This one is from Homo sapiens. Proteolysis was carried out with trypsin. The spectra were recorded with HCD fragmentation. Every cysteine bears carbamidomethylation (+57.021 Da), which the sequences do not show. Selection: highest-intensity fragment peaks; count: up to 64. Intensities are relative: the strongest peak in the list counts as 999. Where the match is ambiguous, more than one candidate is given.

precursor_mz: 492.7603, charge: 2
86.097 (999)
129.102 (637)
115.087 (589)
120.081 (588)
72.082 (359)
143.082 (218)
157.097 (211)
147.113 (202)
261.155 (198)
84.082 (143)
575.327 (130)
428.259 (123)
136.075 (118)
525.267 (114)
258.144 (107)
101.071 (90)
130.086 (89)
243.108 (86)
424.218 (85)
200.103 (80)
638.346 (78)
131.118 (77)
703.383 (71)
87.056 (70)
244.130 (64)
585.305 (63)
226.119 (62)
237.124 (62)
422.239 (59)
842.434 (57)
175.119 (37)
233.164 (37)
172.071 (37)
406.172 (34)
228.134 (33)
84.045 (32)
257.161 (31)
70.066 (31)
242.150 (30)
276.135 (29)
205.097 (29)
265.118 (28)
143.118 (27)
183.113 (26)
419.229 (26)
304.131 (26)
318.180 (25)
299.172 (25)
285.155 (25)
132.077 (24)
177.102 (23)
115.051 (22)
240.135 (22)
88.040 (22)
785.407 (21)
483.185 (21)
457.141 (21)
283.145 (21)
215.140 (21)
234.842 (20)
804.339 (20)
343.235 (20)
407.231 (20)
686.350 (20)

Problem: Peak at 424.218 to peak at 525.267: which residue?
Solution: Observed 101.049, residue mass 101.048, matched to threonine (T).

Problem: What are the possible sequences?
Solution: (+43.01)-VGFITYNK
How sure: 99%
Next best: n/a

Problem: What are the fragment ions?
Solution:
72.082: immonium V
84.082: immonium K-NH3
86.097: immonium L/I
87.056: immonium N
115.087: a1
120.081: immonium F
129.102: y1-H2O
130.086: y1-NH3
136.075: immonium Y
143.082: b1
147.113: y1
177.102: internal GF-CO
200.103: b2
205.097: internal GF
215.140: internal IT
237.124: internal TY-CO
244.130: y2-NH3
261.155: y2
265.118: internal TY
318.180: internal GFI
419.229: internal GFIT
424.218: y3
525.267: y4
638.346: y5
785.407: y6
842.434: y7

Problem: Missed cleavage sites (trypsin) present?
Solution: No, none.

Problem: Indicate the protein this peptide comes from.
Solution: Protein transport protein Sec24D (SEC24D, O94855), residues 485 to 492.

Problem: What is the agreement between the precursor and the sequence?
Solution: Taking 492.7611 as the calculated m/z, the error equals -1.6 ppm.